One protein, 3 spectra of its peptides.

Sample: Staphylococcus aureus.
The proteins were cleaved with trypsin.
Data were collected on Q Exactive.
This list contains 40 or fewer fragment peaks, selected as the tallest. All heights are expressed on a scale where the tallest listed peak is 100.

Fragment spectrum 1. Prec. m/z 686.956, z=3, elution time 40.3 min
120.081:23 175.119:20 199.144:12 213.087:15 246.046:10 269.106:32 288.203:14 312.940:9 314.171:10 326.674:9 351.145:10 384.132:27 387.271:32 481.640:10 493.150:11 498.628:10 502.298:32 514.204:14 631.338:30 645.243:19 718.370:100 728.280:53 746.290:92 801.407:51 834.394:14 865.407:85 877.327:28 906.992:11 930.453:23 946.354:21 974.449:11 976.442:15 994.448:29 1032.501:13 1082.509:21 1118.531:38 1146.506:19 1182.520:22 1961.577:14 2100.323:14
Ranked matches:
1. MHDFNTMSTEM[Oxidation]SEDVIR (confidence 99%)
Explained peaks: 175.119 = y(1); 288.203 = y(2); 387.271 = y(3); 502.298 = y(4); 631.338 = y(5); 718.370 = y(6); 865.407 = y(7); 994.448 = y(8); 1182.520 = y(10); 269.106 = b(2); 384.132 = b(3); 645.243 = b(5); 746.290 = b(6); 877.327 = b(7); 801.407 = y(7)-CH4SO; 930.453 = y(8)-CH4SO; 976.442 = y(8)-H2O; 1118.531 = y(10)-CH4SO; 728.280 = b(6)-H2O; 946.354 = b(8)-H2O; 514.204 = int(HDFN); 120.081 = imm. F

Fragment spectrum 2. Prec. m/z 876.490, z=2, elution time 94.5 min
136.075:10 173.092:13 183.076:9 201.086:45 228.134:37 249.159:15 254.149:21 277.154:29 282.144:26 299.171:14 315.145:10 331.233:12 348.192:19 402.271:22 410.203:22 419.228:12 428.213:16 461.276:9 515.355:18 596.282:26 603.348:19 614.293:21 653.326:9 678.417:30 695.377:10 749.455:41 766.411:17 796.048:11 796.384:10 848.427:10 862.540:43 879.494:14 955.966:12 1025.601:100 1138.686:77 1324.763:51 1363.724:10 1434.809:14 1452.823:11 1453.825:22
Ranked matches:
1. EAVQWLYLAYLAAIK (confidence 99%)
Explained peaks: 331.233 = y(3); 402.271 = y(4); 515.355 = y(5); 678.417 = y(6); 749.455 = y(7); 862.540 = y(8); 1025.601 = y(9); 1138.686 = y(10); 1324.763 = y(11); 1452.823 = y(12); 201.086 = b(2); 428.213 = b(4); 614.293 = b(5); 183.076 = b(2)-H2O; 282.144 = b(3)-H2O; 410.203 = b(4)-H2O; 596.282 = b(5)-H2O; 173.092 = a(2); 228.134 = int(VQ); 249.159 = int(LY-CO); 277.154 = int(LY); 299.171 = int(AVQ); 315.145 = int(QW); 348.192 = int(YLA); 419.228 = int(AYLA); 461.276 = int(LYLA); 136.075 = imm. Y

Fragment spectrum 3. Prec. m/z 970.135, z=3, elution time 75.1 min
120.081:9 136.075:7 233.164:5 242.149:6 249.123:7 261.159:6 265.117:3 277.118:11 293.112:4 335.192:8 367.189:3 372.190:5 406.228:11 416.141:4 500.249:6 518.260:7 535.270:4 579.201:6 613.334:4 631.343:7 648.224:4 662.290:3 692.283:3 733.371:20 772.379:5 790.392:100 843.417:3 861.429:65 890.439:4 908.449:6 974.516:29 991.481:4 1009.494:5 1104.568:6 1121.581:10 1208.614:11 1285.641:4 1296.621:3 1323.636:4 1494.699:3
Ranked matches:
1. EFIQLNYTLYEGNDSFLAGPTEATSK (confidence 99%)
Explained peaks: 335.192 = y(3); 406.228 = y(4); 535.270 = y(5); 733.371 = y(7); 367.189 = y(7) 2+; 790.392 = y(8); 861.429 = y(9); 974.516 = y(10); 1121.581 = y(11); 1208.614 = y(12); 1323.636 = y(13); 1494.699 = y(15); 277.118 = b(2); 518.260 = b(4); 631.343 = b(5); 908.449 = b(7); 1009.494 = b(8); 1285.641 = b(10); 772.379 = y(8)-H2O; 843.417 = y(9)-H2O; 372.190 = b(3)-H2O; 500.249 = b(4)-H2O; 613.334 = b(5)-H2O; 890.439 = b(7)-H2O; 991.481 = b(8)-H2O; 1104.568 = b(9)-H2O; 249.123 = a(2); 233.164 = int(FI-CO); 242.149 = int(IQ); 261.159 = int(FI); 265.117 = int(YT); 293.112 = int(YE); 416.141 = int(EGND); 120.081 = imm. F; 136.075 = imm. Y

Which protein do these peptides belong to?
Formate acetyltransferase (pflB, Q99WZ7).

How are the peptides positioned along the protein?
EFIQLNYTLYEGNDSFLAGPTEATSK (28-53), MHDFNTMSTEMSEDVIR (198-214), EAVQWLYLAYLAAIK (249-263).

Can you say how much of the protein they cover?
Of the 749 residues in the protein, the peptides cover 58, or 8%.